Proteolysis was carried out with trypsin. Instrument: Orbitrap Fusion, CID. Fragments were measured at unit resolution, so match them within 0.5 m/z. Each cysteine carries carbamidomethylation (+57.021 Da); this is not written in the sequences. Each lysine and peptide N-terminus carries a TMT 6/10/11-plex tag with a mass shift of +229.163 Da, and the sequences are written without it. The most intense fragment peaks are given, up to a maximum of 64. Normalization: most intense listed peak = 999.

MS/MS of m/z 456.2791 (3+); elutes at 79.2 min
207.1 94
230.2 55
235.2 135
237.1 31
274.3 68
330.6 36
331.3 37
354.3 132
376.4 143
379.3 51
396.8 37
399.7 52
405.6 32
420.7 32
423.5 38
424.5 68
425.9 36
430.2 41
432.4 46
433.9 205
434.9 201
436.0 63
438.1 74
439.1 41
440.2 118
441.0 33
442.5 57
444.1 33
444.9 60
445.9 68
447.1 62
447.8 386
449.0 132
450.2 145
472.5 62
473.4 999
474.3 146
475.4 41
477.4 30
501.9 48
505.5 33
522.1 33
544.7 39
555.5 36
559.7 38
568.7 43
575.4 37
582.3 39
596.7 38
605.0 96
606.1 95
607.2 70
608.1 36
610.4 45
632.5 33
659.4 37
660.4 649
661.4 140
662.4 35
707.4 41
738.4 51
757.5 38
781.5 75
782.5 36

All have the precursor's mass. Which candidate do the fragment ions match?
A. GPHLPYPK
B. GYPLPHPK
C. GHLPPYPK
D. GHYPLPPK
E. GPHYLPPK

B, namely GYPLPHPK. The b and y ion matches total 5 for A, 10 for B, 6 for C, 7 for D and 6 for E.

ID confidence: 0.98
Fragment assignments: 473.4: y2, 660.4: b4, 447.8: b6(2+), 474.3: y2 13C, 450.2: b2, 376.4: y1, 661.4: b4 13C, 354.3: y4(2+), 610.4: y3, 707.4: y4, 757.5: b5